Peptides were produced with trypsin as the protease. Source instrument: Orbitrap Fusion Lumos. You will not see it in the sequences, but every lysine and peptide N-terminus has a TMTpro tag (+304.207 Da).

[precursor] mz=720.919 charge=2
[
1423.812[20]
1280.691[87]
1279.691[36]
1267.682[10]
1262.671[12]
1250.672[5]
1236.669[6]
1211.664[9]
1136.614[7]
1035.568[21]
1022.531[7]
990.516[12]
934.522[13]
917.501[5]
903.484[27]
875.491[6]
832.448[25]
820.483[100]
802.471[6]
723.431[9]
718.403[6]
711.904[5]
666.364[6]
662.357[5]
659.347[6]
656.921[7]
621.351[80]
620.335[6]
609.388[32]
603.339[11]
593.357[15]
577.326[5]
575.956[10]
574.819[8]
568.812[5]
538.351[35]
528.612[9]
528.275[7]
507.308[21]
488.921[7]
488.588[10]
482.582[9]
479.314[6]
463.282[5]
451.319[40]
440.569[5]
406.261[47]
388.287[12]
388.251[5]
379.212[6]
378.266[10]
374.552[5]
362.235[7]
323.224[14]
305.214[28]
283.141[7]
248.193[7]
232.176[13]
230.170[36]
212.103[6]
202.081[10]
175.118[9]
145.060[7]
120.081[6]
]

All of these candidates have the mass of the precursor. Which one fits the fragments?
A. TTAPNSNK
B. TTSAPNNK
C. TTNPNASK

TTNPNASK, labeled C.

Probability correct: 0.99
Peak assignments:
212.103 → int. NP
283.141 → int. PNA
305.214 → whole tag
378.266 → a(1)
406.261 → b(1)
451.319 → y(1)
479.314 → a(2)
507.308 → b(2)
538.351 → y(2)
593.357 → a(3)
603.339 → b(3)-H2O
609.388 → y(3)
621.351 → b(3)
718.403 → b(4)
723.431 → y(4)
802.471 → y(5)-H2O
820.483 → y(5)
832.448 → b(5)
875.491 → a(6)
903.484 → b(6)
917.501 → y(6)-NH3
934.522 → y(6)
990.516 → b(7)
1035.568 → y(7)